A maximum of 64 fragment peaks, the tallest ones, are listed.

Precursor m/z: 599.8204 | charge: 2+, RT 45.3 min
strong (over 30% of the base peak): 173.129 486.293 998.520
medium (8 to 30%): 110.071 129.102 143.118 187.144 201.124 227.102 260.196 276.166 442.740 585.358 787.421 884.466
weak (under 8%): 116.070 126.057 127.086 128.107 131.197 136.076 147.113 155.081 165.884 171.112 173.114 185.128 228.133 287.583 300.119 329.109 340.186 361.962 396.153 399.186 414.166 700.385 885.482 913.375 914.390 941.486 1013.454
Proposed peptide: SLGGPSDVPELK - secure, 99%
PTMs: none | Error: +1.8 ppm | Bond coverage: 9 of 11 | Observed mass: 1197.626 Da | Residues the ladder does not order: S1-L2, P9-E10
Peaks accounted for:
147.113  y1
260.196  y2
486.293  y4
585.358  y5
700.385  y6
787.421  y7
884.466  y8
442.740  y8²⁺
941.486  y9
998.520  y10
201.124  b2
129.102  y1-H2O
173.129  a2
127.086  int(GP-CO)
143.118  int(LG-CO)
155.081  int(GP)
171.112  int(LG)
227.102  int(PE)
228.133  int(LGG)
300.119  int(PSD)
340.186  int(PEL)
399.186  int(PSDV)

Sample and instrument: This sample is of Bacillus amyloliquefaciens origin. Sample details: strain: Ba168 (CGMCC 6462); material: culture supernatant proteins; medium: inorganic nitrogen medium (glucose, ammonium sulfate); time: 72 h; extract: ammonium sulfate precipitate, tryptic digest. The protease here was trypsin. Instrument = Q Exactive.